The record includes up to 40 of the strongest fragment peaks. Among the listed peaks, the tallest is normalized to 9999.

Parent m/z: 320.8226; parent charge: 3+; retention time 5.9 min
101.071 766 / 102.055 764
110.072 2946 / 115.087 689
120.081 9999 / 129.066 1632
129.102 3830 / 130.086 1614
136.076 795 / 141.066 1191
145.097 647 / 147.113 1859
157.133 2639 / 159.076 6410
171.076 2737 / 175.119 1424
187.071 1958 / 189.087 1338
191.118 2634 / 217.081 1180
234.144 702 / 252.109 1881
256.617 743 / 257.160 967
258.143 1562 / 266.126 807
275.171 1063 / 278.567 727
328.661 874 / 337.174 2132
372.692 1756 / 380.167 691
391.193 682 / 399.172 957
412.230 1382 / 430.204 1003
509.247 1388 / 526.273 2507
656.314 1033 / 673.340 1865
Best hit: TDAFNHQK
How sure: confident, 99%
Other candidates: none in contention
Chemical formula: C41H61N13O14; Mass error: -0.1 ppm; Matched intensity: 74%; Backbone bonds with an ion: 7 of 7; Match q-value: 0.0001; Source protein: C-CAP/cofactor C-like domain-containing protein (AXG93_613s1030, A0A176VNS2); Residues: 145-152; Protein's organism: Marchantia polymorpha
Annotation: {"120.081": "Imm-F", "159.076": "DA-28 internal", "129.102": "y1-18", "110.072": "Imm-H", "526.273": "y4", "337.174": "y5^2", "187.071": "DA internal", "252.109": "NH internal", "673.340": "y5", "147.113": "y1", "372.692": "y6^2", "130.086": "y1-17", "258.143": "y2-17", "509.247": "y4-17", "412.230": "y3", "189.087": "a2", "217.081": "b2", "275.171": "y2", "656.314": "y5-17", "430.204": "y7^2", "257.160": "y2-18", "328.661": "y5-17^2", "266.126": "HQ internal", "101.071": "Imm-Q", "380.167": "NHQ internal"}

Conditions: Source organism: Marchantia polymorpha. Conditions of this sample: run type: fraction series; material: thallus with rhizoids; pooled conditions: Tak-1, Tak-2, Mpfer-1, Mpmri-1; extract: strong cation exchange fractionation; fraction: SCX fraction 7. Proteins were proteolysed with trypsin. The peptide ions were fragmented by HCD; the mass spectrometer was Q Exactive Plus.